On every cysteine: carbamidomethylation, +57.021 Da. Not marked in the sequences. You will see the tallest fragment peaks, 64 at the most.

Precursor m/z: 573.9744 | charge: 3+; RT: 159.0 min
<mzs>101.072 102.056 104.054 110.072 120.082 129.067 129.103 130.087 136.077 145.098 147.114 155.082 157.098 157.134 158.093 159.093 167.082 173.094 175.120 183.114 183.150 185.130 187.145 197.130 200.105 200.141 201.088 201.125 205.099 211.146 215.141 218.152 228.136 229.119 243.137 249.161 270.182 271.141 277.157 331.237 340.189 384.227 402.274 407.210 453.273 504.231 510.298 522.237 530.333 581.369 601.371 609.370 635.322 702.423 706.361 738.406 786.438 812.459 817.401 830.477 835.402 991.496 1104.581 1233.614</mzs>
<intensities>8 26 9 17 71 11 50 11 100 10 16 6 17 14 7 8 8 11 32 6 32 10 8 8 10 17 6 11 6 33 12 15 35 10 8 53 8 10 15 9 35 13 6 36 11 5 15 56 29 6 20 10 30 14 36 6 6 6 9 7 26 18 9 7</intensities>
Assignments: 102.06: imm E; 104.05: imm M; 136.08: imm Y; 158.09: y1-NH3; 175.12: y1; 249.16: a2; 277.16: b2; 340.19: int(PLE); 407.21: y3; 453.27: int(LPLE); 504.23: y4-H2O; 510.30: int(PLELG); 522.24: y4; 635.32: y5; 706.36: y6; 786.44: b7; 835.40: y7; 991.50: y9; 1104.58: y10; 1233.61: y11
Proposed peptides: {"YLPLELGVEAIDTMR": "high, 99%"}
Modified residues: none
Chemical formula: C77H126N18O24S
Precursor mass error: +5.8 ppm
Backbone bonds with an ion: 11 of 14
Source protein: D-lactate dehydrogenase (cytochrome) (DLD1, A0A1D8PGR9)
Protein's organism: Candida albicans
Likely interfering peptide: GVINIVSGFGATAGAAIAK [z=3] - 147.11: y1; 157.10: b2; 218.15: y2; 270.18: b3; 331.24: y3; 384.23: b4; 402.27: y4; 530.33: y6; 601.37: y7; 702.42: y8; 830.48: y10

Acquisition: The sample is from Candida albicans. The proteins underwent trypsin digestion. Spectra were acquired by HCD fragmentation; the instrument was LTQ Orbitrap Elite.